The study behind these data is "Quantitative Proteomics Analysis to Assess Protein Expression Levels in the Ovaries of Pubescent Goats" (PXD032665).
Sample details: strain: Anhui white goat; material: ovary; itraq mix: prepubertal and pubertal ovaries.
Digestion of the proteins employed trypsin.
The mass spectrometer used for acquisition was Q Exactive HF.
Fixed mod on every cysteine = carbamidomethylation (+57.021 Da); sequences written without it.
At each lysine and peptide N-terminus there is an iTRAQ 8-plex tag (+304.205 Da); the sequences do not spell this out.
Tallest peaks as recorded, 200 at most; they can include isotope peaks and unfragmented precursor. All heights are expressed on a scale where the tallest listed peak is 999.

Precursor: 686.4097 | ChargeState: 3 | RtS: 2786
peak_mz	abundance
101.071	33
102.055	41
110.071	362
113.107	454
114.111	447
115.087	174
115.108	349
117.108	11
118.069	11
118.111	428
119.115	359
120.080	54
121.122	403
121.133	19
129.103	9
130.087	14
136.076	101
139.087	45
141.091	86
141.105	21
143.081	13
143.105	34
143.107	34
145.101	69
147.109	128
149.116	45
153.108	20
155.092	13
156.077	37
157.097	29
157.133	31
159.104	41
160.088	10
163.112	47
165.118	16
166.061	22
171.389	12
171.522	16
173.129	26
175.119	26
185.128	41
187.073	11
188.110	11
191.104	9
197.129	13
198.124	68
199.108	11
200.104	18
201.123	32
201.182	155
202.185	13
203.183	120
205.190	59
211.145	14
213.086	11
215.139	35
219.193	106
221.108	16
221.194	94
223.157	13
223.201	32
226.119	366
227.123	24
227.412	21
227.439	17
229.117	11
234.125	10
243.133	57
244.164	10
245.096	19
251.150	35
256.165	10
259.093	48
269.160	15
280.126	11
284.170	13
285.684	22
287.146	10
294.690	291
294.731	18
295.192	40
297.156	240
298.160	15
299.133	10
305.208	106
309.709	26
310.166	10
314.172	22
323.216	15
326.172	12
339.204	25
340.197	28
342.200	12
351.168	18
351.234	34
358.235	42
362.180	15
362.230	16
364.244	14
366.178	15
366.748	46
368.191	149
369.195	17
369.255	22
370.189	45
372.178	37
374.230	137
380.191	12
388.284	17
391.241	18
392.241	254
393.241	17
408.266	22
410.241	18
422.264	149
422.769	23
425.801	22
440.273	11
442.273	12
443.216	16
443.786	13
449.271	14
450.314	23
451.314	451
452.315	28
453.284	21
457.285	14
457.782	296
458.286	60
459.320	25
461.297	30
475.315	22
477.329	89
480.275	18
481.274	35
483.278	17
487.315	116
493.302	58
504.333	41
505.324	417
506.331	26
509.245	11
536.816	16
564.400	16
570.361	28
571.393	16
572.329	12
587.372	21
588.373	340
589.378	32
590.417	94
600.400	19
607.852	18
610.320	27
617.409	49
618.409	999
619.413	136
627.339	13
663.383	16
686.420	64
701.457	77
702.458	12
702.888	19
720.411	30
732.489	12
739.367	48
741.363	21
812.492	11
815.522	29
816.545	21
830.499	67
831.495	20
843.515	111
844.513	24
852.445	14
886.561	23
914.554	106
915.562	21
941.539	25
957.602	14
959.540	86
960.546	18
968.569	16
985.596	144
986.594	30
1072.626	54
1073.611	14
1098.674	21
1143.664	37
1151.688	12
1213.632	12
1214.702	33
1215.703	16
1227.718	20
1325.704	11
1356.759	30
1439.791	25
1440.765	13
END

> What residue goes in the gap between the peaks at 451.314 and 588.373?
A gap of 137.059 fits histidine (H), residue mass 137.059.

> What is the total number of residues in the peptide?
It has 13 residues.

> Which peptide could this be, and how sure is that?
SILPQAALEEIHK
Reliability: very strong

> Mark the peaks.
imm Q = 101.071 | imm E = 102.055 | imm H = 110.071 | tag reporter = 113.107 | tag reporter = 114.111 | AA-CO internal = 115.087 | tag reporter = 115.108 | tag reporter = 117.108 | tag reporter = 118.111 | tag reporter = 119.115 | tag reporter = 121.122 | AA internal = 143.081 | AL-CO internal = 157.133 | AL internal = 185.128 | PQ-CO internal = 198.124 | QA internal = 200.104 | LE-CO internal = 215.139 | PQ internal = 226.119 | PQ internal iso1 = 227.123 | LE internal = 243.133 | IH internal = 251.150 | AAL internal = 256.165 | EE internal = 259.093 | y2++ = 294.690 | y2++ iso1 = 295.192 | PQA internal = 297.156 | PQA internal iso1 = 298.160 | tag ion = 305.208 | ALE internal = 314.172 | y3++ = 351.234 | EIH-H2O internal = 362.180 | a1 = 364.244 | PQAA internal = 368.191 | PQAA internal iso1 = 369.195 | EIH internal = 380.191 | b1 = 392.241 | b1 iso1 = 393.241 | y1 = 451.314 | y1 iso1 = 452.315 | a2 = 477.329 | y5++ = 480.275 | PQAAL internal = 481.274 | b2-H2O = 487.315 | b2 = 505.324 | b2 iso1 = 506.331 | y6++ = 536.816 | y2-H2O = 570.361 | y7++ = 572.329 | y2 = 588.373 | y2 iso1 = 589.378 | a3 = 590.417 | b3-H2O = 600.400 | y8++ = 607.852 | b3 = 618.409 | b3 iso1 = 619.413 | y3 = 701.457 | y3 iso1 = 702.458 | y10++ = 720.411 | y4-H2O = 812.492 | a5 = 815.522 | y4 = 830.499 | y4 iso1 = 831.495 | b5 = 843.515 | b5 iso1 = 844.513 | a6 = 886.561 | b6 = 914.554 | b6 iso1 = 915.562 | y5-H2O = 941.539 | a7 = 957.602 | y5 = 959.540 | y5 iso1 = 960.546 | b7-NH3 = 968.569 | b7 = 985.596 | b7 iso1 = 986.594 | y6 = 1072.626 | b8 = 1098.674 | y7 = 1143.664 | y8 = 1214.702 | y8 iso1 = 1215.703 | b9 = 1227.718 | b10 = 1356.759 | y10 = 1439.791